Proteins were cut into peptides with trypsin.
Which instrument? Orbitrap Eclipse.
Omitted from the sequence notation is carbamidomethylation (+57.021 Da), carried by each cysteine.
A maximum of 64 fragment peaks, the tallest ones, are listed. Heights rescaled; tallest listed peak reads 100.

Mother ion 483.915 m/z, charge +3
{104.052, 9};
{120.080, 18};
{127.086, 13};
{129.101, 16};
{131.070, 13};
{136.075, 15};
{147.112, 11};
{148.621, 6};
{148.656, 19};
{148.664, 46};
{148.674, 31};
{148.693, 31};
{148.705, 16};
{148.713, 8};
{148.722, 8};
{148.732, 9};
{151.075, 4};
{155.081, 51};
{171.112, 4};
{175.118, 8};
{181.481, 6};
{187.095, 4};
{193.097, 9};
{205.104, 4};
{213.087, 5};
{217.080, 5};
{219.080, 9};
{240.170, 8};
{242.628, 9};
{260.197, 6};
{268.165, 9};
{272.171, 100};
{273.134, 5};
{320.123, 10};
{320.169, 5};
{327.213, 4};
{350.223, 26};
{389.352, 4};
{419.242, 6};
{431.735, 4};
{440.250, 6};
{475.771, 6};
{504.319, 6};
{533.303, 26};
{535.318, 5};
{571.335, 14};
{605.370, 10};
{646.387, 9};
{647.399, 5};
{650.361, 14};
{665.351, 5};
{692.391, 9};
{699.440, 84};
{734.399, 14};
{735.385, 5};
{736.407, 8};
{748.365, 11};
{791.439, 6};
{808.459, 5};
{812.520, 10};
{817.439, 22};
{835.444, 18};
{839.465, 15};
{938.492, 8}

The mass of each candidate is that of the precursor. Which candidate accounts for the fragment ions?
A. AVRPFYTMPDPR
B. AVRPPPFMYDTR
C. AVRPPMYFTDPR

Candidate A. b and y ions that find a matching peak: 8 for A, 3 for B and 4 for C.

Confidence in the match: 0.99
Annotation:
mz,ion
175.118,y1
272.171,y2
242.628,y4++
171.112,b2
327.213,b3
571.335,b5
734.399,b6
835.444,b7
817.439,b7-H2O
104.052,imm(M)
120.080,imm(F)
136.075,imm(Y)